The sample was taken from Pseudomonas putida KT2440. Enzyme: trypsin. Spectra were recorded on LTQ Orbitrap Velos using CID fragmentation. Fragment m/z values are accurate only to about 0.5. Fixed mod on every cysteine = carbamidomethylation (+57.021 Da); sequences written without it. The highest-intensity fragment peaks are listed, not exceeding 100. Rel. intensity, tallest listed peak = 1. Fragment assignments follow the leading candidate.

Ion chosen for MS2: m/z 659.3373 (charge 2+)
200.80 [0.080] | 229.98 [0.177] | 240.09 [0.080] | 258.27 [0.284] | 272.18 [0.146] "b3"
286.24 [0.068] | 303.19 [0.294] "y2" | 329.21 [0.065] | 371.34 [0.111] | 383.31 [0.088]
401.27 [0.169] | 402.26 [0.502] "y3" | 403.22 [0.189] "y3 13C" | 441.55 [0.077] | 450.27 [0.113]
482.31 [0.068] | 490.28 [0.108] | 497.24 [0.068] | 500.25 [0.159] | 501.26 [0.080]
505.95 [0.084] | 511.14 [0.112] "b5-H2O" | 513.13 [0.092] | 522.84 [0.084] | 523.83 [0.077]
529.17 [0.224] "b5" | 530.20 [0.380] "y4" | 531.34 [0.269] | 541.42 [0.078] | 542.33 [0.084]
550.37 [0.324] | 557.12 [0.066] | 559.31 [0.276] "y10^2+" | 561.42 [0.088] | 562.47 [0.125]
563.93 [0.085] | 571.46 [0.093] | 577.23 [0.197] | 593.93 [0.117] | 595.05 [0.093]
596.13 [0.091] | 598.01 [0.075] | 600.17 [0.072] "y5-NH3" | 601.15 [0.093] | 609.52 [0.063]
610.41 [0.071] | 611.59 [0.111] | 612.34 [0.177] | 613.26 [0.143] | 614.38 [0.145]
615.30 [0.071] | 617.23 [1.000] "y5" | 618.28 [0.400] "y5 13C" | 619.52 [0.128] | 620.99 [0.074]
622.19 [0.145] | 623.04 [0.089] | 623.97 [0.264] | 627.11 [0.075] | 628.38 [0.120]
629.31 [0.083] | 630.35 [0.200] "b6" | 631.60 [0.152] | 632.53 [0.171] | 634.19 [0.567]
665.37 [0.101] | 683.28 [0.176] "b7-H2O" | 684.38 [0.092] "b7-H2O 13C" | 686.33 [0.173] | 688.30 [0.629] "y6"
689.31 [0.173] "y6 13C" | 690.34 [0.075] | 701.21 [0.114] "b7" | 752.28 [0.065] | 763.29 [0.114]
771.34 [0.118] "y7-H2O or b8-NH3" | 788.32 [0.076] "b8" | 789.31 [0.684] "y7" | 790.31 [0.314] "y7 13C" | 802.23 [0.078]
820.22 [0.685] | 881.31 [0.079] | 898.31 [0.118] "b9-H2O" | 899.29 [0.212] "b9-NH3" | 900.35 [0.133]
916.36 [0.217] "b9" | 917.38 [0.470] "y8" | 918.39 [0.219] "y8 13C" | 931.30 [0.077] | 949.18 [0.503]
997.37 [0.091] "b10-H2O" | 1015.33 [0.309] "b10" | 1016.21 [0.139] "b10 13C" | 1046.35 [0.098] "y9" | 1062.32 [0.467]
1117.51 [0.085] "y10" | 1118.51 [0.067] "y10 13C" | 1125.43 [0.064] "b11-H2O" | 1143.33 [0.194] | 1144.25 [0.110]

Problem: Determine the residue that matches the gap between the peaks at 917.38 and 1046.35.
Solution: The step is 128.97; glutamate (E) has residue mass 129.04 and matches it.

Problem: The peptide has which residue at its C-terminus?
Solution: Residue: arginine (R).

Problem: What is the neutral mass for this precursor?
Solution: Result 1316.660 Da; calc: (m/z − 1.00728) × 2.

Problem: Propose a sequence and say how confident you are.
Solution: SLAEQTASQVQR
Confidence: very strong, 99%

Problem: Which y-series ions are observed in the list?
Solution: y2, y3, y4, y5, y6, y7, y8, y9 and y10.